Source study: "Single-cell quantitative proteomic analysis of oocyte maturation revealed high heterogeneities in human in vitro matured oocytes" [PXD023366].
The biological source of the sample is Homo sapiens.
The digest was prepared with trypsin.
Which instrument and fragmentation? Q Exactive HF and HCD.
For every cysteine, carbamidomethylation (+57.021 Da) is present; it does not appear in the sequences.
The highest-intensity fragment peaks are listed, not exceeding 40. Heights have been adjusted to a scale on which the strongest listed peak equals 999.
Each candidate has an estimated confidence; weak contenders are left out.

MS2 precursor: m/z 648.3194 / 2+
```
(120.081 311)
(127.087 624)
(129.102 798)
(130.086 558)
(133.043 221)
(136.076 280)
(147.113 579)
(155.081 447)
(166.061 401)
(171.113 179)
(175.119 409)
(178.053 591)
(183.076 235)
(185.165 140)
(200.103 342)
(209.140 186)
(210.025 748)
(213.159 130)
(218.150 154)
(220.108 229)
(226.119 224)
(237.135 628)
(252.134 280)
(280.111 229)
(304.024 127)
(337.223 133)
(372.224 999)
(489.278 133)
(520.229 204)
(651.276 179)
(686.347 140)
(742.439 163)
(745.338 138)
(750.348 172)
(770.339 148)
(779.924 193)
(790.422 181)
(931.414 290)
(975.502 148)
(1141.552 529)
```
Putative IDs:
- GPPLWEEDPGAK	firm
Modified residues: none; Theoretical neutral mass: 1294.6194 Da; Error: +3.8 ppm; Bonds covered: 7 of 11; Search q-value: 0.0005; From protein: Protein disulfide-isomerase A5 (PDIA5, Q14554); Residues: 140-151; Protein's organism: Homo sapiens
Peaks accounted for:
ion	m/z
y4	372.224
y1-H2O	129.102
a2	127.087
y1	147.113
y1-NH3	130.086
y10	1141.552
b2	155.081
y8	931.414
b3	252.134
int. PGA	226.119
y2	218.150
int. PLWEED	770.339
y7	745.338